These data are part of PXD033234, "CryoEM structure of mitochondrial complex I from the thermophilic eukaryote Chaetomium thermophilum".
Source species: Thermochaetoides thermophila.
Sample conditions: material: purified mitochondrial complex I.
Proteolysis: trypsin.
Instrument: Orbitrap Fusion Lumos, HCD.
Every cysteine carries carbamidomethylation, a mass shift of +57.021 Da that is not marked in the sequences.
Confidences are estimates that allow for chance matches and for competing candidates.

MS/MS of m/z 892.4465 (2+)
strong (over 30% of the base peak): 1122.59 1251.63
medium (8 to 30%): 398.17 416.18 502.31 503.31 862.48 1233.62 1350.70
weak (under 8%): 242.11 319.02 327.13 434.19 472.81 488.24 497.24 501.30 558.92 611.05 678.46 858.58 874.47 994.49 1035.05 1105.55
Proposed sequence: SSSTAVEPYPGYELRK
Probability: 0.90
Formula: C79H122N20O27
Theoretical neutral mass: 1782.8788 Da
Matched intensity: 60%
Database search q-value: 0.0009
From protein: NADH-ubiquinone oxidoreductase-like protein (CTHT_0046020, G0S9I6)
Protein positions: 44-59
Protein's organism: Chaetomium thermophilum
Assignments: b5-H2O = 416.18; b5 = 434.19; y7 = 862.48; y9 = 1122.59; y10-H2O = 1233.62; y10 = 1251.63; y11 = 1350.70